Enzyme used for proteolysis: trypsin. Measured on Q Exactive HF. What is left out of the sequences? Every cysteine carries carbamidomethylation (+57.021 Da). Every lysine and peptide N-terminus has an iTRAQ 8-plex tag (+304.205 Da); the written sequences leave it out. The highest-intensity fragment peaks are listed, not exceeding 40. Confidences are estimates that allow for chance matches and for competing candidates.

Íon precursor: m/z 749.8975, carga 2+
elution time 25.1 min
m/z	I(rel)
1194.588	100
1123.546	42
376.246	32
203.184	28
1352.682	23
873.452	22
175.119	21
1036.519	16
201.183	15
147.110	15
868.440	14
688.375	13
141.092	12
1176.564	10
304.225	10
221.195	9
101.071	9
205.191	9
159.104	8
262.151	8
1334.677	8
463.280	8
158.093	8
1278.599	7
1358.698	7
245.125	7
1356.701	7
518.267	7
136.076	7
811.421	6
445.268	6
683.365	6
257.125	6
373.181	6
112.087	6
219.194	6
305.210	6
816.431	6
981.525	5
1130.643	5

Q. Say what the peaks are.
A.
101.07 → Q immonium
112.09 → R-NH3 immonium
136.08 → Y immonium
158.09 → y1-NH3
175.12 → y1
245.13 → y2-NH3
257.13 → int. QQ
262.15 → y2
305.21 → whole tag
373.18 → y3-NH3
376.25 → b1
445.27 → b2-H2O
463.28 → b2
518.27 → y4
683.37 → b4
688.38 → y6
811.42 → b5
816.43 → y7
868.44 → b6
873.45 → y8
981.53 → b7
1036.52 → y9
1123.55 → y10

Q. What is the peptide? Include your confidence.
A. ASYGQGLQQSR - 99%

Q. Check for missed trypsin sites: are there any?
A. None were missed.

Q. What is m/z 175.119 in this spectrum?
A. m/z 175.119 is assigned as y1, that is, the last residue (R), charge 1+.

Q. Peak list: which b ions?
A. b1, b2, b4, b5, b6 and b7.